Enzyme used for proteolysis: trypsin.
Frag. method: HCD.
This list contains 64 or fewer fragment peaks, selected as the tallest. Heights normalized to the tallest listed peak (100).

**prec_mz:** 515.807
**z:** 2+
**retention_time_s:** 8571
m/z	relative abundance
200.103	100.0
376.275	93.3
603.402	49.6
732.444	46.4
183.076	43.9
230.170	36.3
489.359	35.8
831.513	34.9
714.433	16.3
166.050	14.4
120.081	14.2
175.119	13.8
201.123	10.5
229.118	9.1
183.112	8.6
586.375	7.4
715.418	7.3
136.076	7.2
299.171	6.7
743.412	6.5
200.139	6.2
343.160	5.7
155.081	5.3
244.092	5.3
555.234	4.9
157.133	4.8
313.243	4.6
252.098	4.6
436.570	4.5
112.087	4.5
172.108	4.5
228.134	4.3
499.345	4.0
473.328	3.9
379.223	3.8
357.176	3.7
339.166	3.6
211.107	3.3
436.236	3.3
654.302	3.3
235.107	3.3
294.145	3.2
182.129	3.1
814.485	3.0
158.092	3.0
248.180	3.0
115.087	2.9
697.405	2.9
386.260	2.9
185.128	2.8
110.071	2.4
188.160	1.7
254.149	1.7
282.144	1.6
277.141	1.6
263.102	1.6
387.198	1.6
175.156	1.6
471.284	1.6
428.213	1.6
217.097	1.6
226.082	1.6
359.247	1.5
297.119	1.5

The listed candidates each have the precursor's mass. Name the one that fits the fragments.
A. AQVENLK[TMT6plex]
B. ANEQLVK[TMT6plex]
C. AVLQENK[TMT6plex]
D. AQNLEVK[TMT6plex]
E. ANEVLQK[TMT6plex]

A, sequence AQVENLK[TMT6plex].

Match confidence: near certain, 98%
Matched peaks: 200.103 is b2, 376.275 is y1, 603.402 is y3, 732.444 is y4, 183.076 is b2-NH3, 230.170 is whole tag, 489.359 is y2, 831.513 is y5, 714.433 is y4-H2O, 201.123 is int. VE-CO, 229.118 is int. VE, 586.375 is y3-NH3, 715.418 is y4-NH3, 299.171 is b3, 200.139 is int. QV-CO, 343.160 is int. VEN, 244.092 is int. EN, 172.108 is a2, 228.134 is int. QV, 357.176 is int. QVE, 339.166 is int. QVE-H2O, 211.107 is int. VE-H2O, 814.485 is y5-NH3, 282.144 is b3-NH3, 471.284 is y6-H2O++, 428.213 is b4, 226.082 is int. EN-H2O, 359.247 is y1-NH3